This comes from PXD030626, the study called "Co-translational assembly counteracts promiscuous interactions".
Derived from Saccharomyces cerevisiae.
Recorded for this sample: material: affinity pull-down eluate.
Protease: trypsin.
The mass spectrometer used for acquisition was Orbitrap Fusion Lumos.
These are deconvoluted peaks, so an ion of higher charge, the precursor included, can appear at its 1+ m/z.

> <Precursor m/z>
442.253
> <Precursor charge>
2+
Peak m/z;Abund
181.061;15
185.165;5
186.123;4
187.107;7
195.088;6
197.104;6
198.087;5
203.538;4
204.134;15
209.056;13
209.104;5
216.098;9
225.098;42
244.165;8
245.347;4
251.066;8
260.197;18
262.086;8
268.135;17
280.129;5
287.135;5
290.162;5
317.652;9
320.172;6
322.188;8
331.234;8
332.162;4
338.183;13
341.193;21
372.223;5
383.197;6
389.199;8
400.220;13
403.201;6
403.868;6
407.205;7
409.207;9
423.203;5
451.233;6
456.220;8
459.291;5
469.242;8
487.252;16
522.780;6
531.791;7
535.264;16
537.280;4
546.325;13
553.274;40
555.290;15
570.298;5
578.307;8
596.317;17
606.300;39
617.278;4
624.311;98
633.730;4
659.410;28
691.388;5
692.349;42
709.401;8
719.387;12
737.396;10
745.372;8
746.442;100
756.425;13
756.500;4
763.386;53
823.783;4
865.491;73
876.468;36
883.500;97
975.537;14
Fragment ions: y2 +IK at 260.197, y3 +A at 331.234, y4 +Q at 459.291, y5 +S at 546.325, y6 +L at 659.410, y7 +S at 746.442, b2 +HS at 225.098, b3 +L at 338.183, b5 +SQ at 553.274, b6 +A at 624.311, b7 +I at 737.396, b3-H2O at 320.172, b4-H2O at 407.205, b5-H2O at 535.264, b5-H2O++ at 268.135, b6-H2O at 606.300, b7-H2O at 719.387, a2 at 197.104, a6 at 596.317, a7 at 709.401, parent at 883.500, internal-SQ-H2O at 198.087, internal-SQ at 216.098, internal-SQA at 287.135, internal-LSQA at 400.220
Plausible peptides:
#1 HSLSQAIK, 0.99
Modified residues: none
Formula: C38H66N12O12
Monoisotopic mass: 882.4923 Da
Matched intensity: 54%
Backbone bonds with an ion: 7 of 7
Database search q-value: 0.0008
Precursor neutral mass: 882.491 Da